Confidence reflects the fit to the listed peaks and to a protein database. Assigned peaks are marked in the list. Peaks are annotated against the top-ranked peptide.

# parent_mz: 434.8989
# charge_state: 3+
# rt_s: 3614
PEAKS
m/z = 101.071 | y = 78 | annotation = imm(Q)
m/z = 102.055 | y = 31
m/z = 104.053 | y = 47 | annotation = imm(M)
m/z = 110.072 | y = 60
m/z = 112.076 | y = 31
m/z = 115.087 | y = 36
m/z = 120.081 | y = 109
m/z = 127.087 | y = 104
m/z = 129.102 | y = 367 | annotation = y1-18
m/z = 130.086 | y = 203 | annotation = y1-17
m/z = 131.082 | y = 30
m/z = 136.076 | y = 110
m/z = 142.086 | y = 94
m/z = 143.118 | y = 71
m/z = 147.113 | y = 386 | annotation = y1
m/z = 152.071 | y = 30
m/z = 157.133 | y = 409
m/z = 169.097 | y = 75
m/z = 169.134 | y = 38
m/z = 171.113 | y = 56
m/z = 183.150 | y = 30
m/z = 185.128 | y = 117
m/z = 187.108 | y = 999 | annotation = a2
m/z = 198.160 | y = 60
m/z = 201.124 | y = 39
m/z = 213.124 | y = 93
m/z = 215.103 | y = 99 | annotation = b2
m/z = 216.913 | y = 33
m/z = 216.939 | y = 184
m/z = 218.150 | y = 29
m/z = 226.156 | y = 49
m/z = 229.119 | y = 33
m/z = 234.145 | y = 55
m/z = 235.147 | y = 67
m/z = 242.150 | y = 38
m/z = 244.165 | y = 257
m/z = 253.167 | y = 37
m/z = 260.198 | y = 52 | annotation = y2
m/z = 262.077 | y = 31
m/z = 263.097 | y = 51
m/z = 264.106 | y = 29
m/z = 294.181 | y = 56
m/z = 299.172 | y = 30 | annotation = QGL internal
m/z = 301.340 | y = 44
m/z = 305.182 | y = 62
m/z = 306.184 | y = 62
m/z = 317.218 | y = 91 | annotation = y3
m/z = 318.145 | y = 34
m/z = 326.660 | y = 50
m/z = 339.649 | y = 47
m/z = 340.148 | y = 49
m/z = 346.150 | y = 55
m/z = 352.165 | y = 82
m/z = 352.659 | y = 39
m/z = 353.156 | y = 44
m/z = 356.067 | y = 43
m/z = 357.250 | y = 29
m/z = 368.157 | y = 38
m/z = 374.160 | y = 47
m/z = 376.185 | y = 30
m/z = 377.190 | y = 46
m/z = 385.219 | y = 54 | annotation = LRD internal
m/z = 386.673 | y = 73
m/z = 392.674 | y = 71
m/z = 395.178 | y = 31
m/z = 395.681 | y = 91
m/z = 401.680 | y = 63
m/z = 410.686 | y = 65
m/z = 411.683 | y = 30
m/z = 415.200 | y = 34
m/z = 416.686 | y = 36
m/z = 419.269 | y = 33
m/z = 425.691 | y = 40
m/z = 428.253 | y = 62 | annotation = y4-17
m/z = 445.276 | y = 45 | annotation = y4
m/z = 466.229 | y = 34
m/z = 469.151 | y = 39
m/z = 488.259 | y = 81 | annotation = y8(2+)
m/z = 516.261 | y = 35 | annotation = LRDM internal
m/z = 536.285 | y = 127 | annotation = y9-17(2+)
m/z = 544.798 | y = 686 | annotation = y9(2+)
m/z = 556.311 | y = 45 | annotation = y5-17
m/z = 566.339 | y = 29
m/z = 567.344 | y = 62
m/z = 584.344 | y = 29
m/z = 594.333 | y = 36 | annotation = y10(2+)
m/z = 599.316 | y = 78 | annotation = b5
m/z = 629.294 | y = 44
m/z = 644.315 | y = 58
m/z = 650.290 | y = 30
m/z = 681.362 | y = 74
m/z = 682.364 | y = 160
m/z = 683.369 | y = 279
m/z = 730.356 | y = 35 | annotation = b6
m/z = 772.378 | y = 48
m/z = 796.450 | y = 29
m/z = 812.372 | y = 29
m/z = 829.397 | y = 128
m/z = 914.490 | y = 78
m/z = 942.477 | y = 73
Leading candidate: DVLRDMQQGLK
Match confidence: confident, 99%
Monoisotopic mass: 1301.6762 Da | Cleavages seen: 9 of 10 | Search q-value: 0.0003 | From protein: Transmembrane and coiled-coil domains protein 2 (Tmcc2, Q80W04) | Protein positions: 372-382 | Neutral mass: 1301.675 Da | Order taken from the database: R4-D5

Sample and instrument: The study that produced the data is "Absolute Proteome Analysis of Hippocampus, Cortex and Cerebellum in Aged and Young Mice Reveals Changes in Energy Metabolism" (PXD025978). In terms of species, the sample is from Mus musculus. Experimental condition: strain: C57BL/10J; extract: SDS lysate, MED FASP LysC and trypsin digest. Digestion of the proteins employed trypsin. Instrument: Q Exactive HF; fragmentation: HCD.